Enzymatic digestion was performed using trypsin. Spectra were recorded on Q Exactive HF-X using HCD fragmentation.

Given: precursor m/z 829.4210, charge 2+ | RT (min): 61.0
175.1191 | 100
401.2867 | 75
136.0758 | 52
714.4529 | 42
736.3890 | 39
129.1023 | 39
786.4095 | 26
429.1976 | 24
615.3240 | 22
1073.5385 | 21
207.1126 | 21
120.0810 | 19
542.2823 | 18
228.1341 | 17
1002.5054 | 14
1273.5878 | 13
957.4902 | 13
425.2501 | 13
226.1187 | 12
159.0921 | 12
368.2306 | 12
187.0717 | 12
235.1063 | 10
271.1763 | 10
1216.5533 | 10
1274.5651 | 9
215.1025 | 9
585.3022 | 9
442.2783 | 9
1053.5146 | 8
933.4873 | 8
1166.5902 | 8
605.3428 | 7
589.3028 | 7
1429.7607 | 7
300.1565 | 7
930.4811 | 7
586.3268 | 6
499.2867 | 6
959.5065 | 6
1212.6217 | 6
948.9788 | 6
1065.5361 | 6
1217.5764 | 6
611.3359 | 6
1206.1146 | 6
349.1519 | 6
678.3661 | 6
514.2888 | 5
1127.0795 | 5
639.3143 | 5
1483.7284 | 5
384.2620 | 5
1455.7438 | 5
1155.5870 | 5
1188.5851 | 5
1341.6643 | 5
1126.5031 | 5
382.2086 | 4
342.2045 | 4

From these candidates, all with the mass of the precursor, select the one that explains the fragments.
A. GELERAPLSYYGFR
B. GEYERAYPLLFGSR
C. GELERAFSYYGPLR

C, which is GELERAFSYYGPLR. Tally of matched b and y ions: 11 for A, 4 for B and 14 for C.

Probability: 99%
Fragment assignments: 175.12 = y1, 442.28 = y4, 605.34 = y5, 1002.51 = y8, 1073.54 = y9, 615.32 = y10++, 736.39 = y12++, 187.07 = b2, 300.16 = b3, 429.20 = b4, 585.30 = b5, 1216.55 = b10, 1273.59 = b11, 1483.73 = b13, 271.18 = y2-NH3, 368.23 = y3-NH3, 425.25 = y4-NH3, 1212.62 = y10-NH3, 1341.66 = y11-NH3, 639.31 = b6-NH3, 207.11 = internal-FS-CO, 235.11 = internal-FS, 120.08 = F immonium, 136.08 = Y immonium